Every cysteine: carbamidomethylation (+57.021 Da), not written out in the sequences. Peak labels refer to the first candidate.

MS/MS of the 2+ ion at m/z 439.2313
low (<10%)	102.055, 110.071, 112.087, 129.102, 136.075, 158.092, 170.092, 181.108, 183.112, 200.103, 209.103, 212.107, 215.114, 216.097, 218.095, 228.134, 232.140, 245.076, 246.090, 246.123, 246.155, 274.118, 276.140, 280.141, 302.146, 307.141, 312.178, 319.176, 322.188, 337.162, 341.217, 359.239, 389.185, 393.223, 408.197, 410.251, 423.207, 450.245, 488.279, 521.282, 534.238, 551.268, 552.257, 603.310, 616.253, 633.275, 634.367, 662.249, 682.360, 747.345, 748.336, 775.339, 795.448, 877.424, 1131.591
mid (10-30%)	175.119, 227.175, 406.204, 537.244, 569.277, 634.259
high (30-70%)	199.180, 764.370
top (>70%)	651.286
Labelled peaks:
175.119 → y1 +R
232.140 → y2 +G
319.176 → y3 +S
406.204 → y4 +S
537.244 → y5 +M
651.286 → y6 +N
764.370 → y7 +L
227.175 → b2 +IL
341.217 → b3 +N
158.092 → y1-NH3
215.114 → y2-NH3
302.146 → y3-NH3
633.275 → y6-H2O
634.259 → y6-NH3
747.345 → y7-NH3
199.180 → a2
218.095 → NM-CO internal
228.134 → LN internal
246.090 → NM internal
112.087 → immonium R-NH3
Top candidate: ILNMSSGR (near certain, 99%)
Mods: none | Explained intensity: 67% | Bonds covered: 7 of 7 | Precursor neutral mass: 876.448 Da | Residues the ladder does not order: none

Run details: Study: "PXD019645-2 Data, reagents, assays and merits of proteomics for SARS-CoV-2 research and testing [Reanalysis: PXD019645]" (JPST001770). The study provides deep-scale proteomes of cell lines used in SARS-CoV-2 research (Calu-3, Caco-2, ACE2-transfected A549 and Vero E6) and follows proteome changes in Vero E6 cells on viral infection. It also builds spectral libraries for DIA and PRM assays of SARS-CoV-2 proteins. The protease used was trypsin. Data acquired on Orbitrap Fusion Lumos.